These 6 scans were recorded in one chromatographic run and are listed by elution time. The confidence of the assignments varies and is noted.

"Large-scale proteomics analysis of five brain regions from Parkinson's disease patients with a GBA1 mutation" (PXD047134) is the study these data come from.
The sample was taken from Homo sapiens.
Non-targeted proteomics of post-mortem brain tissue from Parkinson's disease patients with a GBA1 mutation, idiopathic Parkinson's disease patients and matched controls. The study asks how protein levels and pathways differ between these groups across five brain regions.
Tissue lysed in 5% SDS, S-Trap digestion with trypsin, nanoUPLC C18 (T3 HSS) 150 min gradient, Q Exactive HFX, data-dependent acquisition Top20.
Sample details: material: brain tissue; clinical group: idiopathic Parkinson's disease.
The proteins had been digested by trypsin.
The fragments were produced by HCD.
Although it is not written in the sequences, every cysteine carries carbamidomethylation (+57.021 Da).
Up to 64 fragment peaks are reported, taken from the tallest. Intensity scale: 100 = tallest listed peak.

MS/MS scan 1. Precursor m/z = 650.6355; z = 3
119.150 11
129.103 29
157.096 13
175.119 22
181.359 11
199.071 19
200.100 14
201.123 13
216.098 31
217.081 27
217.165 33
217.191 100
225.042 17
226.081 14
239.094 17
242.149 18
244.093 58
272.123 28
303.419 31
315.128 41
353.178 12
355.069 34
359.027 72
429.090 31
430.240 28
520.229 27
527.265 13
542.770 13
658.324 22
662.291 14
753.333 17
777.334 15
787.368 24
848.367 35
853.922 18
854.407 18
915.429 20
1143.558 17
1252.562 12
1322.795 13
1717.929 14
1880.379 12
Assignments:
175.119	y1
520.229	y4
777.334	y6
848.367	y7
1252.562	y11
662.291	y12++
853.922	y16++
244.093	b2
315.128	b3
753.333	y14-NH3++
226.081	b2-H2O
542.770	b11-H2O++
216.098	a2
242.149	internal AVA
Putative peptide: NEAIQAAHD[Dehydrated]AVAQEGQCR, 0.35 or something unlisted, 0.65

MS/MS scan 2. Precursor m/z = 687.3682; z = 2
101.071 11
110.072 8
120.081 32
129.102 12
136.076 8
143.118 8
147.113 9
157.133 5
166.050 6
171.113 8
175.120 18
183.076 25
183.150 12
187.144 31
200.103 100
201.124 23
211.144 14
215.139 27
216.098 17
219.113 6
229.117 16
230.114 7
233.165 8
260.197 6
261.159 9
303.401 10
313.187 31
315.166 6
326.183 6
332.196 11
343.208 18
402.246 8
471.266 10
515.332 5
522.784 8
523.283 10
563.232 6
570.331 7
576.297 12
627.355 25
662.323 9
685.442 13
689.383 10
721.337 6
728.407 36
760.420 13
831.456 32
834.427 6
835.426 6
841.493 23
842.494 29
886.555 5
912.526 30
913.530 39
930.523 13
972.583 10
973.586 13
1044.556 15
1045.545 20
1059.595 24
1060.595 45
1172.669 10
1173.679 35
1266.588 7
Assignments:
147.113	y1
260.197	y2
576.297	y5
689.383	y6
760.420	y7
831.456	y8
930.523	y9
229.117	b2
129.102	y1-H2O
201.124	a2
101.071	imm(Q)
Putative peptide: DLSQVAAISNDLK, 0.98

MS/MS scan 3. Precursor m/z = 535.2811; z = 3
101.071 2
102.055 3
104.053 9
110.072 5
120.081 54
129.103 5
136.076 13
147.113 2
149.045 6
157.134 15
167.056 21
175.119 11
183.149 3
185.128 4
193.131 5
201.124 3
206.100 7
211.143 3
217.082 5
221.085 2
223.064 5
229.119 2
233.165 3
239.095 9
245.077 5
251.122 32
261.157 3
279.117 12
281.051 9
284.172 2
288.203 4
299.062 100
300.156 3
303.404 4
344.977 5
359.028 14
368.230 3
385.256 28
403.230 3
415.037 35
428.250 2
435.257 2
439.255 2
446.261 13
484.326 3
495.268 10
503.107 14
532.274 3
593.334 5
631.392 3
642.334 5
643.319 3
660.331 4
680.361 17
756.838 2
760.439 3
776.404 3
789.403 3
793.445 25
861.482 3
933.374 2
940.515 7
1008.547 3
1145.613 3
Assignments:
147.113	y1
284.172	y2
495.268	y4
642.334	y5
789.403	y6
680.361	y11++
129.103	y1-H2O
101.071	imm(Q)
102.055	imm(E)
110.072	imm(H)
120.081	imm(F)
Putative peptide: FPLVEQTFFPNHK, 0.80 or something unlisted, 0.20

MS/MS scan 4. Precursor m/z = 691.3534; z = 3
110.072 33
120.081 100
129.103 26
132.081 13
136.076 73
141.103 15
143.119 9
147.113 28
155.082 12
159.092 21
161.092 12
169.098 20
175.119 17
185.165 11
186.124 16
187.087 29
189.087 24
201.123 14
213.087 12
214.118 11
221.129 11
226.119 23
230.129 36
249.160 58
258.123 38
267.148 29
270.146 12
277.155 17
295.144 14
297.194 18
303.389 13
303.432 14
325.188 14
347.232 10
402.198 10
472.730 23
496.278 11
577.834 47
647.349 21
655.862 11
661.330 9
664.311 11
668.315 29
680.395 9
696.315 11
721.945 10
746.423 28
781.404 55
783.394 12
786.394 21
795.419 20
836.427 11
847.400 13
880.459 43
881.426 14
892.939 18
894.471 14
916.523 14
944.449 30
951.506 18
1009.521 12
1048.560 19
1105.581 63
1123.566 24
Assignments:
147.113	y1
347.232	y3
647.349	y5
746.423	y6
916.523	y8
786.394	y15++
892.939	y17++
189.087	b2
402.198	b4
129.103	y1-H2O
270.146	b3-H2O
161.092	a2
110.072	imm(H)
120.081	imm(F)
136.076	imm(Y)
Putative peptide: TSVNVVGDSFGAGIVYHLSK with a sodium ion in place of a proton (+21.982 Da); the site is not settled, 0.40 or something unlisted, 0.60

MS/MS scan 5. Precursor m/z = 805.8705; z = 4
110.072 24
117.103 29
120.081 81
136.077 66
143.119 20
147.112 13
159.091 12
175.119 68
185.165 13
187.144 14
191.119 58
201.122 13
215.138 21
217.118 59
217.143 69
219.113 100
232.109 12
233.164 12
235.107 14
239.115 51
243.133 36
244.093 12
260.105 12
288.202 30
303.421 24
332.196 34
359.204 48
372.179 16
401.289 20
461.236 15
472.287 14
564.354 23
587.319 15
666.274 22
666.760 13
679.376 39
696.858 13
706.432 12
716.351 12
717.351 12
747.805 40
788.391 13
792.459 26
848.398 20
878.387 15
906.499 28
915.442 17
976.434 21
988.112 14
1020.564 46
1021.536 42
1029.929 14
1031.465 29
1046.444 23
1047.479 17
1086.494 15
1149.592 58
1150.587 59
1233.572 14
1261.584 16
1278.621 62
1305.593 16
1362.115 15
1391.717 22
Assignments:
175.119	y1
359.204	y3
472.287	y4
587.319	y5
716.351	y6
976.434	y8
1047.479	y9
666.274	b12++
747.805	b13++
110.072	imm(H)
120.081	imm(F)
136.077	imm(Y)
717.351	y6 13C
Putative peptide: RTDSTHSSNESEYIFSSEIAEMEDIPSR as its M+3 isotope, 0.85 or something unlisted, 0.15

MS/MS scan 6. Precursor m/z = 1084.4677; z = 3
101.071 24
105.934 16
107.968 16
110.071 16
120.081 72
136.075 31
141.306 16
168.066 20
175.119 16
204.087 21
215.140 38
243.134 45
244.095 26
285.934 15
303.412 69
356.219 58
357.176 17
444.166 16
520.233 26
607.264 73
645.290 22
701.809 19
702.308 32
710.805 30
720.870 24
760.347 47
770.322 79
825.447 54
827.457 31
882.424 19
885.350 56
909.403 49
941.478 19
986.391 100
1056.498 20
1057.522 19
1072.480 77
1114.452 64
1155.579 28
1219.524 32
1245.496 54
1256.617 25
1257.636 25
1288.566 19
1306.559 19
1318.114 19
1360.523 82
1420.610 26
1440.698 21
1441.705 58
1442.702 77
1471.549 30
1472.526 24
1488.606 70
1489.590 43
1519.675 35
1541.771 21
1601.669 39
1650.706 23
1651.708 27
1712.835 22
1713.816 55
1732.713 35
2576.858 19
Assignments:
175.119	y1
520.233	y4
607.264	y5
770.322	y6
885.350	y7
986.391	y8
1114.452	y9
1245.496	y10
1360.523	y11
1488.606	y12
1601.669	y13
1732.713	y14
909.403	b9
1072.480	b10
1219.524	b11
1306.559	b12
1420.610	b13
710.805	b13++
1519.675	b14
760.347	b14++
1650.706	b15
882.424	b16++
1471.549	y12-NH3
1288.566	b12-H2O
701.809	b13-H2O++
702.308	b13-NH3++
357.176	internal LQD
101.071	imm(Q)
110.071	imm(H)
120.081	imm(F)
136.075	imm(Y)
1651.708	b15 13C
Putative peptide: VSQGHN[Deamidated]GDLYFSNVMLQDMQTDYSCNAR, 0.95